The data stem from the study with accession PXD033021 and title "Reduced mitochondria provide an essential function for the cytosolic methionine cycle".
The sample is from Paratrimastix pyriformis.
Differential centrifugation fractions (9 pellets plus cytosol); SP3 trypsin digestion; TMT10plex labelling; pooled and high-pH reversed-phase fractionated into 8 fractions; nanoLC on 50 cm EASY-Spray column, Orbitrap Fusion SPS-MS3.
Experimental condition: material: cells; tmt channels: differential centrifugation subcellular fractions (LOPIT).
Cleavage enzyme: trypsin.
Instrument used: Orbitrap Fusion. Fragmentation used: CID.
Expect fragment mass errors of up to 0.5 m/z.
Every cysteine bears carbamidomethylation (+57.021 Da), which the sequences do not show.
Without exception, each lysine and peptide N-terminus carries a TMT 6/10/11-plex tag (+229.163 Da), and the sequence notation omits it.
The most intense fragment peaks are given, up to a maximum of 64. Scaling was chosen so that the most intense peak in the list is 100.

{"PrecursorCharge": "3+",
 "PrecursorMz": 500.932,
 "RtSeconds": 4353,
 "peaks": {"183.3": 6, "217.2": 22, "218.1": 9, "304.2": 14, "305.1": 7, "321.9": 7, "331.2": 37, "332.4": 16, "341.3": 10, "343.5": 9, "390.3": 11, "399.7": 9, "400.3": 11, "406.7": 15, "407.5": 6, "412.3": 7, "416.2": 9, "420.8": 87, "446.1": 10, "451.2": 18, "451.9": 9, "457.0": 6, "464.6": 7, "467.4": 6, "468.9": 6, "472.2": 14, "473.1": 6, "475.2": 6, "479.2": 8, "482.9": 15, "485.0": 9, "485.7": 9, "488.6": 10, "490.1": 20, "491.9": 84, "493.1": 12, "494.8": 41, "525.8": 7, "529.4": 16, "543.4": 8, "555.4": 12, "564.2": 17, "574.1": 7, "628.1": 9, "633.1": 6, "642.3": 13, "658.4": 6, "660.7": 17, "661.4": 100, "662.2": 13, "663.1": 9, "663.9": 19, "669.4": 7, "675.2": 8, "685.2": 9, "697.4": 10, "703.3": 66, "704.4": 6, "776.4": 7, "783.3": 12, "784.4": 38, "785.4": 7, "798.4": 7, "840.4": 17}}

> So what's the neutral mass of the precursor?
It comes to 1499.774 Da, via (m/z − 1.00728) × 3.

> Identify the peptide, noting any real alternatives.
CLAEHPLFER (confidence 0.99)

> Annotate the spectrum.
304.2 -> y2 | 451.2 -> y3 | 564.2 -> y4 | 661.4 -> y5 | 331.2 -> y5^2 | 798.4 -> y6 | 399.7 -> y6^2 | 703.3 -> b4 | 840.4 -> b5 | 420.8 -> b5^2 | 525.8 -> b7^2 | 663.9 -> b9^2 | 475.2 -> a2 | 494.8 -> precursor-H2O^3 | 662.2 -> y5+i | 704.4 -> b4+i

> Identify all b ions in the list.
b4, b5, b7 and b9.

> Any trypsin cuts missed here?
No missed sites.